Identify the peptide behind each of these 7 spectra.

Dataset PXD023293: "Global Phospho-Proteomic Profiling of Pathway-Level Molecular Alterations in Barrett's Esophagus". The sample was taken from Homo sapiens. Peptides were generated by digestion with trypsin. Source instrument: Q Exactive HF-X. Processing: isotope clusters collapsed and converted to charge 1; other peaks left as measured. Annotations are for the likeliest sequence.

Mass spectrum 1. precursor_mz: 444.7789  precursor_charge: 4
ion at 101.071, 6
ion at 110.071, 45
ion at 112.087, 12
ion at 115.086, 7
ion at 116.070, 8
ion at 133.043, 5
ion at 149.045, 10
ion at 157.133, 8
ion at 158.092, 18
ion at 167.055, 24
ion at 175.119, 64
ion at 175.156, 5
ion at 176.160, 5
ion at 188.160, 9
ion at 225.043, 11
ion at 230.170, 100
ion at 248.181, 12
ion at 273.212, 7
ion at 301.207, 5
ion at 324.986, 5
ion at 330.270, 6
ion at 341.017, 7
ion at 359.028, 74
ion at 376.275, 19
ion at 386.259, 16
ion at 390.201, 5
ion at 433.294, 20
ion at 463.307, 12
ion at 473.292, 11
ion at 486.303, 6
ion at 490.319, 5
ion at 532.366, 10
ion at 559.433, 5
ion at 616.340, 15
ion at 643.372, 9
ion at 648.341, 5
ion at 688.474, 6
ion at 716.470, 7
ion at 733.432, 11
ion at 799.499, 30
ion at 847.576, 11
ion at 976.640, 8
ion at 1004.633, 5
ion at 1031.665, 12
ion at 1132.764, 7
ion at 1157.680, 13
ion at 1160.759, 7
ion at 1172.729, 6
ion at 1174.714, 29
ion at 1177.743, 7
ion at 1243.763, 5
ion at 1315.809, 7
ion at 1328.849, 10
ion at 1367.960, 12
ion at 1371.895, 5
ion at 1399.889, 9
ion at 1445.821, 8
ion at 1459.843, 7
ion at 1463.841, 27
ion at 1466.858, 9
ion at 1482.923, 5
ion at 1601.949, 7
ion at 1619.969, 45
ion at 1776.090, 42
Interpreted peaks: y(1) +R 175.119, y(6) 616.340, b(2) +(+229.16)-K(+229.16)E 716.470, b(4) +SK(+229.16) 1160.759, b(6) +PA 1328.849, b(7) +A 1399.889, y(1)-17 158.092, b(8)-18 1482.923, a(1) 559.433, a(2) 688.474, a(4) 1132.764, a(7) 1371.895, prec 1776.090, imm(R-17) 112.087, tag ion 230.170
Best candidate: (+229.16)-K(+229.16)ESK(+229.16)PAATTR
Posterior probability: 99%
PTMs: a TMT 6/10/11-plex tag on the N-terminus, a TMT 6/10/11-plex tag on K1 and a TMT 6/10/11-plex tag on K4; Molecular formula: C69[13C]12H141N18[15N]3O22; Stretches of unproven order: K1-E2, S3-K4, P5-A6

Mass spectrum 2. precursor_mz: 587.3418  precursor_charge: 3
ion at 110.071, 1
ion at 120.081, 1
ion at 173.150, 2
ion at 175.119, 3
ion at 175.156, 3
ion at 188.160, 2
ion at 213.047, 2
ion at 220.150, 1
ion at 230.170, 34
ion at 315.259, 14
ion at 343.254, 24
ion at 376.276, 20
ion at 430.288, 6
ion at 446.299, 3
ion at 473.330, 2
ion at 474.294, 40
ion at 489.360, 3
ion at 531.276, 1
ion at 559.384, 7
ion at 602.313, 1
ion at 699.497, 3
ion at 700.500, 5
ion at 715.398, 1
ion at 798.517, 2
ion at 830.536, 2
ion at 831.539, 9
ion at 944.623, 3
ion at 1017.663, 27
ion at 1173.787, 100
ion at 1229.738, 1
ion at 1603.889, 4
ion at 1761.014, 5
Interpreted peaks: y(1) +R 175.119, y(9) 1229.738, b(2) +(+229.16)-WD 531.276, b(3) +A 602.313, b(4) +I 715.398, tag ion 230.170
Best candidate: (+229.16)-WDAIVAEVK(+229.16)DR
Posterior probability: 90%
PTMs: a TMT 6/10/11-plex tag on the N-terminus and a TMT 6/10/11-plex tag on K9; Molecular formula: C74[13C]8H132N18[15N]2O22; Stretches of unproven order: W1-D2, V5-D10

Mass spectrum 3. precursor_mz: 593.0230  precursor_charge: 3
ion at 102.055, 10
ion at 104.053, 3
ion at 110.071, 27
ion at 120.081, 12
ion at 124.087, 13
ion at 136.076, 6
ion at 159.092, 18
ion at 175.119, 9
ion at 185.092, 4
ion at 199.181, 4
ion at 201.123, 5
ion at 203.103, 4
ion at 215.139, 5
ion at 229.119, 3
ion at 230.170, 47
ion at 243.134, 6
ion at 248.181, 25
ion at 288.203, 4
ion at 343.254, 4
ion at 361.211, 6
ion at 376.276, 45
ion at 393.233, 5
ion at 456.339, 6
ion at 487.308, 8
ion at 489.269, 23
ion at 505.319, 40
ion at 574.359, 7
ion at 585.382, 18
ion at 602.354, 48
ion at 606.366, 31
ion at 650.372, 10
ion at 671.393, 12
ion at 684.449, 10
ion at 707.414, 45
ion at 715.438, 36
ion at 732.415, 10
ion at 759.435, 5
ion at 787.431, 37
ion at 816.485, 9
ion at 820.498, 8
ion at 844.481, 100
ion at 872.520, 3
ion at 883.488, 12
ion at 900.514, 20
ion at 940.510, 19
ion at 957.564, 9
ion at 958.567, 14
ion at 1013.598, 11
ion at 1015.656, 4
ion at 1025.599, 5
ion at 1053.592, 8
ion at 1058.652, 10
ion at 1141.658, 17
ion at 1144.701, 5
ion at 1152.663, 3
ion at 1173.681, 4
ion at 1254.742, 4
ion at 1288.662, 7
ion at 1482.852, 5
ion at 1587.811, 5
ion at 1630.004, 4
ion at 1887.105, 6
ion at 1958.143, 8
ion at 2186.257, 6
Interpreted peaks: y(1) +K(+229.16) 376.276, y(2) +E 505.319, y(3) +T 606.366, y(4) +T 707.414, y(5) +I 820.498, b(1) +(+229.16)-M 361.211, b(2) +Q 489.269, b(3) +L 602.354, b(4) +L 715.438, b(5) +E 844.481, b(6) +I 957.564, y(2)-18 487.308, b(9)-18 1254.742, a(3) 574.359, a(5) 816.485, internal TT-18 185.092, internal TT 203.103, internal IT 215.139, internal LE 243.134, imm(E) 102.055, imm(M) 104.053, tag ion 230.170
Best candidate: (+229.16)-MQLLEIITTEK(+229.16)
Posterior probability: 99%
PTMs: a TMT 6/10/11-plex tag on the N-terminus and a TMT 6/10/11-plex tag on K11; Molecular formula: C74[13C]8H143N15[15N]2O23S; Stretches of unproven order: none

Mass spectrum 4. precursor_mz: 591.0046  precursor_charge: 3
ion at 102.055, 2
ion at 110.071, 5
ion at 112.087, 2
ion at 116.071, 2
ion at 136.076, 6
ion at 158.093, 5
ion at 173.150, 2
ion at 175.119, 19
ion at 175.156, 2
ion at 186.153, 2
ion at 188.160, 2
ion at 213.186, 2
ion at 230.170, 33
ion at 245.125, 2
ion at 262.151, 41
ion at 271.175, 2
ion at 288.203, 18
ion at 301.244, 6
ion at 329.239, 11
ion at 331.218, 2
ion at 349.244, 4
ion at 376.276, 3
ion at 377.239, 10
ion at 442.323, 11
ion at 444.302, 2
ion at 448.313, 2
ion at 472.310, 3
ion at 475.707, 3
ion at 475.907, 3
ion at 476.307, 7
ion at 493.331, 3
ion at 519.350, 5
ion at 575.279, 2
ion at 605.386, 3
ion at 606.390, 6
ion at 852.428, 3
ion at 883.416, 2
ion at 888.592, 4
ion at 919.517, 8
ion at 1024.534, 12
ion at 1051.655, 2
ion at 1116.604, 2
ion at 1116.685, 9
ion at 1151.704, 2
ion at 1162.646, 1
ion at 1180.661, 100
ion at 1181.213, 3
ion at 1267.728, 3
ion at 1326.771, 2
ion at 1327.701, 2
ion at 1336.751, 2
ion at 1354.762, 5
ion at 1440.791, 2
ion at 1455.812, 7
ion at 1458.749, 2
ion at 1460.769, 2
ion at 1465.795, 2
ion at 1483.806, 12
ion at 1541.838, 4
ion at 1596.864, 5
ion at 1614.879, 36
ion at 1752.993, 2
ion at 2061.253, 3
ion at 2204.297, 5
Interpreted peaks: y(1) +R 175.119, y(2) +I 288.203, y(7) 883.416, y(9) +SK(+229.16) 1327.701, y(10) +L 1440.791, b(1) +(+229.16)-T 331.218, b(2) +L 444.302, b(4) +SK(+229.16) 888.592, b(5) +Y 1051.655, b(7) +ES 1267.728, b(8) +S 1354.762, b(9) +E 1483.806, y(1)-17 158.093, y(2)-17 271.175, b(8)-18 1336.751, b(9)-18 1465.795, a(8) 1326.771, a(9) 1455.812, imm(E) 102.055, imm(R-17) 112.087, imm(Y) 136.076, tag ion 230.170
Best candidate: (+229.16)-TLSK(+229.16)YESSEIR
Posterior probability: 99%
PTMs: a TMT 6/10/11-plex tag on the N-terminus and a TMT 6/10/11-plex tag on K4; Molecular formula: C72[13C]8H133N17[15N]2O25; Stretches of unproven order: S3-K4, E6-S7

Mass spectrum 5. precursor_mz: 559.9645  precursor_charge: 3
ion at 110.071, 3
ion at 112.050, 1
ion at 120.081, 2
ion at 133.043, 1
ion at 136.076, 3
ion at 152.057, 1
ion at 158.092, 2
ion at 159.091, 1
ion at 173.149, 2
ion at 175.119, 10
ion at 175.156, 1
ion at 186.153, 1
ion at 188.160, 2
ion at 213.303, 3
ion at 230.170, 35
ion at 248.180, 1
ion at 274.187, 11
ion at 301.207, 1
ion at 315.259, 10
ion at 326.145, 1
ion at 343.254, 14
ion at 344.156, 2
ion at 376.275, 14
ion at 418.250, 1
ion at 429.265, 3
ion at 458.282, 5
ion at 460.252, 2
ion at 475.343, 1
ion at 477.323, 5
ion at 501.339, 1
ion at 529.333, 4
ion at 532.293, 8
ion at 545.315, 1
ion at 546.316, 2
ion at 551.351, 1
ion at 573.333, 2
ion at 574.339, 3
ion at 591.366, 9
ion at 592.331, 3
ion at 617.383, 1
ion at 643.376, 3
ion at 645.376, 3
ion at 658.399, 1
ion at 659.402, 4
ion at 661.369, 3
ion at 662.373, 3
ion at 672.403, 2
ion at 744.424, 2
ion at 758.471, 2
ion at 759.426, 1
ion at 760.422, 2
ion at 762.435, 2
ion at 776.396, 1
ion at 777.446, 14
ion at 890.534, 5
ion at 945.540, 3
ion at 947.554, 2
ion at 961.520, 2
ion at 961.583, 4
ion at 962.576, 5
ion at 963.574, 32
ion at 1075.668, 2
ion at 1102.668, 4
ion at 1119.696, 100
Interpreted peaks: y(1) +R 175.119, y(2) +V 274.187, y(4) +AD 460.252, y(5) +I 573.333, y(6) +V 672.403, b(2) +(+229.16)-ST 418.250, b(3) +N 532.293, b(4) +L 645.376, b(5) +N 759.426, y(1)-17 158.092, a(4) 617.383, imm(C(cam)) 133.043, tag ion 230.170
Best candidate: (+229.16)-STNLNC(+57.02)SVIADVR
Posterior probability: 90%
PTMs: a TMT 6/10/11-plex tag on the N-terminus and carbamidomethylation on C6; Molecular formula: C66[13C]4H121N20[15N]O24S; Stretches of unproven order: S1-T2, C6-S7, A10-D11

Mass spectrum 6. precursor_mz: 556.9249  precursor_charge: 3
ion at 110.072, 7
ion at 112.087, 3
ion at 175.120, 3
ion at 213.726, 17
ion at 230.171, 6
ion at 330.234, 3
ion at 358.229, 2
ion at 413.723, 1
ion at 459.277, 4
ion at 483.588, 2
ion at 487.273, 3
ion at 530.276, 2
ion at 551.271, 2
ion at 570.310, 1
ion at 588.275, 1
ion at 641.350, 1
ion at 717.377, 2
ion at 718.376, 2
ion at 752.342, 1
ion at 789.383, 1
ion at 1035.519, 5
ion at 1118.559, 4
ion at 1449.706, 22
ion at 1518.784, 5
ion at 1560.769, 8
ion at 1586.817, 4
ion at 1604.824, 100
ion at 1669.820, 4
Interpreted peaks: y(1) +R 175.120, b(1) +(+229.16)-Q 358.229, b(5) 717.377, y(5)-64 588.275, a(1) 330.234, imm(H) 110.072, imm(R-17) 112.087, tag ion 230.171
Best candidate: (+229.16)-QGQSSHYSQM(+15.99)DR
Posterior probability: 90%
PTMs: a TMT 6/10/11-plex tag on the N-terminus and oxidation on M10; Molecular formula: C64[13C]4H106N21[15N]O25S; Stretches of unproven order: G2-S5, H6-D11

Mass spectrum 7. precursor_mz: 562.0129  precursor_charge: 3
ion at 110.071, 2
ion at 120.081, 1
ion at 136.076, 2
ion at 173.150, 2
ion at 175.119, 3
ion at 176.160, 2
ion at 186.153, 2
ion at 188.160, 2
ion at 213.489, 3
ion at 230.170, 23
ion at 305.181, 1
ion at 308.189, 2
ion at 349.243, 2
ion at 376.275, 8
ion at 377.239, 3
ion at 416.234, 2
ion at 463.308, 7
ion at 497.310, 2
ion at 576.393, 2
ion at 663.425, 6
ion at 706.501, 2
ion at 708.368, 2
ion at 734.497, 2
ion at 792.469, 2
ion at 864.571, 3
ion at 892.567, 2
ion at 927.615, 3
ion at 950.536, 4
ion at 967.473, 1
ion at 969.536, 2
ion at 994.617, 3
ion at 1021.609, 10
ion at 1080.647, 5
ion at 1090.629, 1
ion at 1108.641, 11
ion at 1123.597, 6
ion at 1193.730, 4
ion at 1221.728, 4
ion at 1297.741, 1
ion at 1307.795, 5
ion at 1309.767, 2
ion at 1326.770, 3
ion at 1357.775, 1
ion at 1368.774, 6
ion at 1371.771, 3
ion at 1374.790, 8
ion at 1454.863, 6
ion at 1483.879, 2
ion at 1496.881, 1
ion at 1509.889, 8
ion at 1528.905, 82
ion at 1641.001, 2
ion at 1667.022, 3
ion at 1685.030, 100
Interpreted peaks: y(1) +K(+229.16) 376.275, y(2) +S 463.308, y(3) +I 576.393, y(4) +S 663.425, y(5) +E 792.469, y(7) +GT 950.536, y(8) +K(+229.16) 1307.795, b(1) +(+229.16)-F 377.239, b(2) +K(+229.16) 734.497, b(4) +GT 892.567, b(5) +E 1021.609, b(6) +S 1108.641, b(7) +I 1221.728, b(6)-18 1090.629, a(1) 349.243, a(2) 706.501, a(4) 864.571, a(6) 1080.647, a(7) 1193.730, imm(F) 120.081, tag ion 230.170
Best candidate: (+229.16)-FK(+229.16)GTESISK(+229.16)
Posterior probability: 99%
PTMs: a TMT 6/10/11-plex tag on the N-terminus, a TMT 6/10/11-plex tag on K2 and a TMT 6/10/11-plex tag on K9; Molecular formula: C68[13C]12H133N14[15N]3O21; Stretches of unproven order: G3-T4